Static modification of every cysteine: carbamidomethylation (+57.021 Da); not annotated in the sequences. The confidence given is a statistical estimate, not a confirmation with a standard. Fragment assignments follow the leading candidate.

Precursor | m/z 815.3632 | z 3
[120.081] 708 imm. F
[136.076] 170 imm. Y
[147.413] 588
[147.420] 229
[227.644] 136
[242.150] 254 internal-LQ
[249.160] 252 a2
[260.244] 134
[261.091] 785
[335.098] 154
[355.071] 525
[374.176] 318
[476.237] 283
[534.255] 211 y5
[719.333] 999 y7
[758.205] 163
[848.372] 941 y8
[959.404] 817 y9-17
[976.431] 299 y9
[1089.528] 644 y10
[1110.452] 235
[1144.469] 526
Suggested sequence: LYEEDDQSEFVLQEGQSDNAK (prob. 90%)
Modified residues: none | Chemical formula: C103H154N26O43 | Calculated monoisotopic mass: 2443.0663 Da | Error: +0.6 ppm | Intensity explained: 57% | Organism: Trichoplusia ni | Neutral mass: 2443.068 Da | Order taken from the database: L1-V11, G15-Q16, S17-K21

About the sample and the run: Organisms in this study: Spodoptera frugiperda and Trichoplusia ni. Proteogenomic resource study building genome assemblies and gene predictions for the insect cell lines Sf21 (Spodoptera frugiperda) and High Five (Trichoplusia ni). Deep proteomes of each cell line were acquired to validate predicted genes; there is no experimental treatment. Conditions of this sample: strain: High Five; material: cells; extract: tryptic peptides, high pH reversed-phase prefractionated; method: MaxQuant Andromeda peak list, HCD FTMS. Cleavage enzyme: trypsin. Fragment peaks have been charge-reduced to 1+ wherever their charge could be determined.